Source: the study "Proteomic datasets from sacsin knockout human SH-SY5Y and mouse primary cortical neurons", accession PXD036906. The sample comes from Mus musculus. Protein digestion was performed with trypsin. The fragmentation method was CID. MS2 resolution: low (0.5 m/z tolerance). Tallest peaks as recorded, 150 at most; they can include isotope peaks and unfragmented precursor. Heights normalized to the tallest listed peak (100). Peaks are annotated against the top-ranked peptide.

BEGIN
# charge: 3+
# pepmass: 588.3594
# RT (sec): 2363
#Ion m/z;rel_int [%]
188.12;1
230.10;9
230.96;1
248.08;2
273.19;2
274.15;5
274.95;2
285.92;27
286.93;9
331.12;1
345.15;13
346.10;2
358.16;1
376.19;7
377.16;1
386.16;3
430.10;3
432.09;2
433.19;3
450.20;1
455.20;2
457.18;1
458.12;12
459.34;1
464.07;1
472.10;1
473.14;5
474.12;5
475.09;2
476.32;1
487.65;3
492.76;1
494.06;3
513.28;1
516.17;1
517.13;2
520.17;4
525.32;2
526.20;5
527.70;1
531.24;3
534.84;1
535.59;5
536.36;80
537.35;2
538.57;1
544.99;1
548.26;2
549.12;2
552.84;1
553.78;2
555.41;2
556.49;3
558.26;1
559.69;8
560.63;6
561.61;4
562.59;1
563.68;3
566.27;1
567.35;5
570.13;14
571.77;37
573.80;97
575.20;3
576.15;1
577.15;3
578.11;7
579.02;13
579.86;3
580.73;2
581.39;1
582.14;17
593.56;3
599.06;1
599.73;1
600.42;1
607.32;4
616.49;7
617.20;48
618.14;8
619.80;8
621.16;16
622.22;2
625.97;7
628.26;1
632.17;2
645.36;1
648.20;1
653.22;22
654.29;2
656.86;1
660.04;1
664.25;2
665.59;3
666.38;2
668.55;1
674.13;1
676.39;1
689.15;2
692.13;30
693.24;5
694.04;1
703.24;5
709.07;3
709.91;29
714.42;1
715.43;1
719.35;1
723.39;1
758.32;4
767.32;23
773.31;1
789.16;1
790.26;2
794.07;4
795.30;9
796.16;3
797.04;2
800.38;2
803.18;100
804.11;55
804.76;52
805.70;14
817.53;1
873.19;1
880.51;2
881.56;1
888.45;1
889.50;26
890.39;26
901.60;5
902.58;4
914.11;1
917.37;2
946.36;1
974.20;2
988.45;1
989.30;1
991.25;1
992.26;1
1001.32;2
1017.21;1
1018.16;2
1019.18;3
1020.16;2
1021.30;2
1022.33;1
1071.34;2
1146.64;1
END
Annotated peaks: y(1) +K[TMT6plex] 376.19, y(2) +G 433.19, y(3) +S 520.17, y(4) +P 617.20, y(5)^2+ +K[TMT6plex] 487.65, y(6)^2+ +P 536.36, y(7)^2+ +A 571.77, y(8)^2+ +Y 653.22, y(9)^2+ +L 709.91, b(1) +[TMT6plex]-D 345.15, b(2) +L 458.12, b(3) +Y 621.16, b(4) +A 692.13, b(6)^2+ +PK[TMT6plex] 573.80, a(2) 430.10, prec-H2O^3+ 582.14, y(1) 13C 377.16, y(4) 13C 618.14, b(3) 13C 622.22, b(4) 13C 693.24
Peptide matches:
1. [TMT6plex]-DLYAPK[TMT6plex]PSGK[TMT6plex] | confident
Formula: C73[13C]12H138N15[15N]3O21 | Monoisotopic mass: 1762.0598 Da | Precursor mass error: -1.9 ppm | Bond coverage: 9 of 9 | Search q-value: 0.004 | Measured neutral mass: 1762.056 Da